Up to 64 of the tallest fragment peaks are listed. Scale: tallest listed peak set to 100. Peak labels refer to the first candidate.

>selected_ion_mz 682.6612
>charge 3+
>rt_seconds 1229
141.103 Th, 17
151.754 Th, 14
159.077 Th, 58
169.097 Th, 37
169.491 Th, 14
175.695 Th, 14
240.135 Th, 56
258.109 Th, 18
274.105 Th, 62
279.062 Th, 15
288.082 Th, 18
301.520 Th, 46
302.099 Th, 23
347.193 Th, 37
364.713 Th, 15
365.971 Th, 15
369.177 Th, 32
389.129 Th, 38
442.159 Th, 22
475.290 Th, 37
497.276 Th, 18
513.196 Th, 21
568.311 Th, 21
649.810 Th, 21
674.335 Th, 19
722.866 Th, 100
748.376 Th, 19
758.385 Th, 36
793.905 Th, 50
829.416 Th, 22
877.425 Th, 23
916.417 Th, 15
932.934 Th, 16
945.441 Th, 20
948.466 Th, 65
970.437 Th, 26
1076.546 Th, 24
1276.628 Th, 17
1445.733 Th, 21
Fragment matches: 141.103 int(AP-CO), 159.077 b2, 169.097 int(AP), 240.135 int(AAP), 258.109 int(DAA), 274.105 b3, 288.082 int(GDD), 302.099 int(DDA), 347.193 y3, 369.177 int(PAAE), 389.129 b4, 442.159 b5-H2O, 475.290 y4, 513.196 b6-H2O, 568.311 int(PAAEKA), 674.335 y13²⁺, 722.866 y14²⁺, 748.376 y7, 758.385 y15²⁺, 793.905 y16²⁺, 829.416 y17²⁺, 877.425 y8, 948.466 y9, 1076.546 y10, 1276.628 y12
Proposed peptide: TGDDAAAPAAEKAESADKAEK
Confidence: 0.99
Modified residues: none
Mass error: +3.4 ppm
Bond coverage: 14 of 20
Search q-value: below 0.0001
Order not shown by the fragments: T1-G2, A10-E11, S15-D17, A19-K21

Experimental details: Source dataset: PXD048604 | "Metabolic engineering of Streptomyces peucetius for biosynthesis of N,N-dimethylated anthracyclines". Sample origin: Streptomyces peucetius subsp. caesius. The digestion used trypsin. Instrument and fragmentation method: Q Exactive HF, HCD.